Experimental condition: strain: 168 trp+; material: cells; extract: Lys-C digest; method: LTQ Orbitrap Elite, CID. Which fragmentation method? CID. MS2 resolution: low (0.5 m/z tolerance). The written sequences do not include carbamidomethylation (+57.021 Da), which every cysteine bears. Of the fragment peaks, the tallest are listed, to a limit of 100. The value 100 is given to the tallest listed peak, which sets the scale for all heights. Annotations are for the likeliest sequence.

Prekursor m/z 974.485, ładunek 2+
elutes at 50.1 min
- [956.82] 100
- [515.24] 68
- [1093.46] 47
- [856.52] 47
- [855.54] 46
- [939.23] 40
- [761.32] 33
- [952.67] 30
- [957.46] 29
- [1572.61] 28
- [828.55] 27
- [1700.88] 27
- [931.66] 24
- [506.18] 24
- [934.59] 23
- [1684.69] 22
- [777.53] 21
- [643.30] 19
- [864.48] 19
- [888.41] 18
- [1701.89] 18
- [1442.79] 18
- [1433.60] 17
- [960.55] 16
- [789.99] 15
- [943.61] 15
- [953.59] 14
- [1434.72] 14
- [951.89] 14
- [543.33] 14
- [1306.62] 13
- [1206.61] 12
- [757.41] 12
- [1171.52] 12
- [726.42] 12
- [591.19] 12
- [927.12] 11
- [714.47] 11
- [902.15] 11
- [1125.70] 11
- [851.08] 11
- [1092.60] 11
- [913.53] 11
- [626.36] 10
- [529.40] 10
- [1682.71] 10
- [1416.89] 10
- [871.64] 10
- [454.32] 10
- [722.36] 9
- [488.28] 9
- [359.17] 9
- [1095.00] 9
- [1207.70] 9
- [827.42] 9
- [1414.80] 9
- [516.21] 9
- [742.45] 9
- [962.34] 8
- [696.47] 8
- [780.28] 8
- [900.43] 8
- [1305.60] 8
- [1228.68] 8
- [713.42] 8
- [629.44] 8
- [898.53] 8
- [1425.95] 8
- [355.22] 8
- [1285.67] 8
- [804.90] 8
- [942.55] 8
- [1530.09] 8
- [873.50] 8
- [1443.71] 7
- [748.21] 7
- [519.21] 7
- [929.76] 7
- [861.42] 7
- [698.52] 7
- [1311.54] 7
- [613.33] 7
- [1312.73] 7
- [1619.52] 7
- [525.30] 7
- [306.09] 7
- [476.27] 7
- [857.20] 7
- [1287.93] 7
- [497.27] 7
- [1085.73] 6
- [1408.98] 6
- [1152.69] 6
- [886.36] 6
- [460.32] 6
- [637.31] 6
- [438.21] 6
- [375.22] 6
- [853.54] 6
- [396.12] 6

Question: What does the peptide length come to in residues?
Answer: Residues: 18.

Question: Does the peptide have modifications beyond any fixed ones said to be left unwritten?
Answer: No.

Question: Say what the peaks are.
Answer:
y4 506.18
y7 777.53
y8 864.48
y10 1093.46
y11 1206.61
y12 1305.60
y13 1433.60
y16++ 888.41
b5 515.24
b6 643.30
b7 742.45
b8 855.54
b11 1171.52
b12 1228.68
b14 1442.79
b16 1700.88
b16++ 851.08
y3-H2O 359.17
y4-H2O 488.28
y9-H2O 960.55
b5-H2O 497.27
b6-NH3 626.36
b13-H2O 1311.54
b16-H2O 1682.71
a7 714.47
a8 827.42
a9 942.55
b5 isotope 516.21
y11 isotope 1207.70
y13 isotope 1434.72
b14 isotope 1443.71
b16 isotope 1701.89

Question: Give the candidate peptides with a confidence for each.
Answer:
#1 TARADQVIDNSGTLEETK, probability 99%